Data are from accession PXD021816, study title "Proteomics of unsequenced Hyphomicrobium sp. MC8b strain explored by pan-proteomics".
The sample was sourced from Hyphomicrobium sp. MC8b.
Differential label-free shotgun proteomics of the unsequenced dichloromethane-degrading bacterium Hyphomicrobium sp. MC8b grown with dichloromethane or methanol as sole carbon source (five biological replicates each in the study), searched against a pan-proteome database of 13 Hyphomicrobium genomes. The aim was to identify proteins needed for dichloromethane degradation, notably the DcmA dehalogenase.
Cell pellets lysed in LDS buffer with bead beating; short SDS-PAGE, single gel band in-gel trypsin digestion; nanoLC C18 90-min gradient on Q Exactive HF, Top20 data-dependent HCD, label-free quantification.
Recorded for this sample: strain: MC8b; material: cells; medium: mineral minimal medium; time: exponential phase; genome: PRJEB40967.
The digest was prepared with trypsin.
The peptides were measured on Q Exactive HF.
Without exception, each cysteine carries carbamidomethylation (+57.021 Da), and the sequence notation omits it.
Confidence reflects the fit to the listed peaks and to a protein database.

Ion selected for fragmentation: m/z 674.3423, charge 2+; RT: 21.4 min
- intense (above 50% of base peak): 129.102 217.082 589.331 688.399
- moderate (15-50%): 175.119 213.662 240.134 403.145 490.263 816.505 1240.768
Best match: TDADEKVVSVER (firm)
Modified residues: none
Chemical formula: C55H94N16O23
Calculated mass: 1346.6678 Da
Precursor mass error: +1.7 ppm
Bonds covered: 6 of 11
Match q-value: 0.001
Source protein: DNA gyrase subunit A (gyrA, A0A1I7N2R8)
Protein positions: 889-900
Measured neutral mass: 1346.670 Da
Residues the ladder does not order: T1-D2, A3-D4, E5-K6, S9-E11
Identified fragments: 175.119 -> y1+, 217.082 -> b2+, 403.145 -> b4+, 490.263 -> y4+, 589.331 -> y5+, 688.399 -> y6+